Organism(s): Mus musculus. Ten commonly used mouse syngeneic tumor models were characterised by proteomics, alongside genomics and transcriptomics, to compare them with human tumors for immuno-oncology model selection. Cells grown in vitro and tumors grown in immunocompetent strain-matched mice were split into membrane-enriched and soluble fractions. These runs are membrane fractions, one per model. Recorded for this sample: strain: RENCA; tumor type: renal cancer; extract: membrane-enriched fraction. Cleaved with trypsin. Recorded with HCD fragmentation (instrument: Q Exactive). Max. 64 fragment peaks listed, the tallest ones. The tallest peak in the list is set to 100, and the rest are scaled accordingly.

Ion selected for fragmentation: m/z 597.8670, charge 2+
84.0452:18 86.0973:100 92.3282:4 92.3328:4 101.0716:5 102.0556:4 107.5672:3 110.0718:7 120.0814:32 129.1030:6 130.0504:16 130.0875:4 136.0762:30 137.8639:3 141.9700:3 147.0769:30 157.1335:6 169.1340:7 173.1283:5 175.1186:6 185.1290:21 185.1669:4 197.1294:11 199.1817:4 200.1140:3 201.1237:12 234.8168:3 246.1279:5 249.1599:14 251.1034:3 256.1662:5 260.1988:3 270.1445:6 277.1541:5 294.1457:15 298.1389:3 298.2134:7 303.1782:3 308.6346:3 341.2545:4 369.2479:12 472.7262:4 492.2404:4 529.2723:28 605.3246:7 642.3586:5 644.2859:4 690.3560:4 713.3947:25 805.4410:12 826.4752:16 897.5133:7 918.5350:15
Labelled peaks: 175.1186 (y1 +R); 303.1782 (y3 +AG); 529.2723 (y5 +PE); 642.3586 (y6 +L); 713.3947 (y7 +A); 826.4752 (y8 +L); 897.5133 (y9 +A); 185.1290 (b2 +LA); 298.2134 (b3 +L); 369.2479 (b4 +A); 157.1335 (a2); 341.2545 (a4); 256.1662 (ALA internal); 298.1389 (PEA internal); 84.0452 (immonium E-H2O); 86.0973 (immonium L/I); 102.0556 (immonium E)
Peptide: LALALALPEAGR
Estimated confidence: 99%
PTMs: none; Calculated monoisotopic mass: 1193.7132 Da; Bond coverage: 8 of 11; From protein: Catechol O-methyltransferase domain-containing protein 1 (Comtd1, Q8BIG7); Residues: 118-129; Taxon: Mus musculus; Measured neutral mass: 1193.719 Da; Specificity: one end was not made by the enzyme